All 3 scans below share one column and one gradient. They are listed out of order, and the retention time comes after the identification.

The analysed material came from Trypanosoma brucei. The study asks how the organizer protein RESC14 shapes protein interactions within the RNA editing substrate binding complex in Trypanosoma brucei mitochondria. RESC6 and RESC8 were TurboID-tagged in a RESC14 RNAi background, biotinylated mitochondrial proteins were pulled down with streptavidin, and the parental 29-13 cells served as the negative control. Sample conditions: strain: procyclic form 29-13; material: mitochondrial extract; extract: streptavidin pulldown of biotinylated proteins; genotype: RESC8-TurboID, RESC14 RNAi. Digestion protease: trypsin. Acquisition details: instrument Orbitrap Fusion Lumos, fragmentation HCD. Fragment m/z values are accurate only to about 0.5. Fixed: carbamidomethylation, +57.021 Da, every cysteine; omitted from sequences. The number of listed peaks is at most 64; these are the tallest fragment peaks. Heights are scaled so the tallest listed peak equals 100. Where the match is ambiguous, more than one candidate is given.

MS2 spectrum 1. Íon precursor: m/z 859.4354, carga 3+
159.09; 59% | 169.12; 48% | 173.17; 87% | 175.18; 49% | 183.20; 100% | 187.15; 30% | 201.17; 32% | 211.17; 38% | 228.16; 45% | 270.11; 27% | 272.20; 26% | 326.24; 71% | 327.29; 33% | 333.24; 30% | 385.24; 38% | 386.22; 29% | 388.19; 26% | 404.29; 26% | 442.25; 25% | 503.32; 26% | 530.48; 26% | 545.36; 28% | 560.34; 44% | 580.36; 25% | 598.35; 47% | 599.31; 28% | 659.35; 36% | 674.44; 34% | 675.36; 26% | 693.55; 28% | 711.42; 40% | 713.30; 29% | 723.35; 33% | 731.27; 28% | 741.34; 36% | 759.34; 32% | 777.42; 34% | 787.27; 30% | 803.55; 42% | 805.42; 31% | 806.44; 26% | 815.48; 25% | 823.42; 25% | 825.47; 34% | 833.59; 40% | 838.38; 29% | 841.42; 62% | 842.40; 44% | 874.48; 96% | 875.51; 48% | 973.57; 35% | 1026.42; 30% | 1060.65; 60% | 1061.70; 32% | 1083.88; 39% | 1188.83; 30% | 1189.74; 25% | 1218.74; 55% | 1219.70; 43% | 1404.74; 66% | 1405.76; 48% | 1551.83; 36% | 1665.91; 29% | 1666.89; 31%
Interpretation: SLPIDGSGAINFGEGTSVAEEELKR
Reliability: 99%
Peaks accounted for: a2 (173.17) | y1 (175.18) | b2-H2O (183.20) | b2 (201.17) | y4 (545.36) | y5 (674.44) | b16(2+) (759.34) | y6 (803.55) | y15(2+) (833.59) | y7 (874.48) | y7 isotope (875.51) | y8 (973.57) | y20(2+) (1026.42) | y9 (1060.65) | y9 isotope (1061.70) | y21(2+) (1083.88) | y23(2+) (1188.83) | y11 (1218.74) | y11 isotope (1219.70) | y13 (1404.74) | y13 isotope (1405.76) | y14 (1551.83) | y15 (1665.91) | y15 isotope (1666.89)
RT: 56.3 min

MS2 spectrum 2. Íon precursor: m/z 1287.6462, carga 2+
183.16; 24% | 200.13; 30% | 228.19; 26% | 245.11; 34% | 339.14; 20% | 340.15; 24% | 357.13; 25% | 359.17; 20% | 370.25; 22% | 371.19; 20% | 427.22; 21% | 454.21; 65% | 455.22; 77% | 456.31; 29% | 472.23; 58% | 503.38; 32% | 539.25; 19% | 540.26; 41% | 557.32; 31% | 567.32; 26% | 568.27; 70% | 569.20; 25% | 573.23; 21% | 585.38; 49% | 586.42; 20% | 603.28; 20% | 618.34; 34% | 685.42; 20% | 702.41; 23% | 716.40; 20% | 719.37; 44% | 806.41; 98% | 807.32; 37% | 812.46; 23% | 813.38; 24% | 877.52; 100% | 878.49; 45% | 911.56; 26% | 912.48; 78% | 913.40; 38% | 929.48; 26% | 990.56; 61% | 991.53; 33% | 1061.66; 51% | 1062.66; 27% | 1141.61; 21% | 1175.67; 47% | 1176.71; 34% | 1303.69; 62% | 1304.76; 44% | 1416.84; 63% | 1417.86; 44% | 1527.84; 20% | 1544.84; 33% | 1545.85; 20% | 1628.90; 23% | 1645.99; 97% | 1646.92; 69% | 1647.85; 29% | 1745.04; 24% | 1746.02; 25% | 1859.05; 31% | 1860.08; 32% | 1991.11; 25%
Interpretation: QVEDIMNVTQIQNALASTDDQIK
Reliability: 99%
Peaks accounted for: a2 (200.13) | b2 (228.19) | b3-H2O (339.14) | b3-NH3 (340.15) | b3 (357.13) | y3-H2O (370.25) | b4-H2O (454.21) | b4-NH3 (455.22) | b4-NH3 isotope (456.31) | b4 (472.23) | y4 (503.38) | a5 (557.32) | b5-H2O (567.32) | b5-NH3 (568.27) | b5-NH3 isotope (569.20) | b5 (585.38) | b5 isotope (586.42) | y5 (618.34) | y6-NH3 (702.41) | b6 (716.40) | y6 (719.37) | y7 (806.41) | y7 isotope (807.32) | b7-H2O (812.46) | b7-NH3 (813.38) | y8 (877.52) | y8 isotope (878.49) | b8-H2O (911.56) | b8-NH3 (912.48) | b8-NH3 isotope (913.40) | b8 (929.48) | y9 (990.56) | y9 isotope (991.53) | y10 (1061.66) | y10 isotope (1062.66) | b10-NH3 (1141.61) | y11 (1175.67) | y11 isotope (1176.71) | y12 (1303.69) | y12 isotope (1304.76) | y13 (1416.84) | y13 isotope (1417.86) | y14-NH3 (1527.84) | y14 (1544.84) | y14 isotope (1545.85) | y15-NH3 (1628.90) | y15 (1645.99) | y15 isotope (1646.92) | y16 (1745.04) | y16 isotope (1746.02) | y17 (1859.05) | y17 isotope (1860.08)
RT: 69.0 min

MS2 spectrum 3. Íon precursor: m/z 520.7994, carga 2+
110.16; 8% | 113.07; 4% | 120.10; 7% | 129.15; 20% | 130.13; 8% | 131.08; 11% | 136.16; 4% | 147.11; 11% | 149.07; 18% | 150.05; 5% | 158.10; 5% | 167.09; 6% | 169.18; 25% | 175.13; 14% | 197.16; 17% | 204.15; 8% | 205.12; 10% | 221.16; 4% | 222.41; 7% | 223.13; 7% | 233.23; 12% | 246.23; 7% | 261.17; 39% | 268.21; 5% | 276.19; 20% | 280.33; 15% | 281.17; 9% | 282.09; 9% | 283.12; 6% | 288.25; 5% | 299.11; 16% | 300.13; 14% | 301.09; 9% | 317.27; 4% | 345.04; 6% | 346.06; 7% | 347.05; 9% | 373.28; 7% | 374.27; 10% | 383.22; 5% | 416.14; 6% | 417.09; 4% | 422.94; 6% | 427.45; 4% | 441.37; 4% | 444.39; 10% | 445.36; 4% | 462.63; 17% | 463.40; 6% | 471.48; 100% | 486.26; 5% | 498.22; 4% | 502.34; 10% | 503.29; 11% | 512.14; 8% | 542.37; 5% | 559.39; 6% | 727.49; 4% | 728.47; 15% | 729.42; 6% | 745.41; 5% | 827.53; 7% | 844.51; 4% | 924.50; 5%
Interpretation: VPVADDRLR
Reliability: 99%
Peaks accounted for: y1-NH3 (158.10) | a2 (169.18) | y1 (175.13) | b2 (197.16) | a3 (268.21) | y4(2+) (280.33) | y2 (288.25) | y6(2+) (373.28) | y7(2+) (422.94) | y3 (444.39) | y3 isotope (445.36) | y8(2+) (471.48) | y4-NH3 (542.37) | y4 (559.39) | y6-H2O (727.49) | y6-NH3 (728.47) | y6-NH3 isotope (729.42) | y6 (745.41) | y7-NH3 (827.53) | y7 (844.51) | y8-NH3 (924.50)
RT: 26.1 min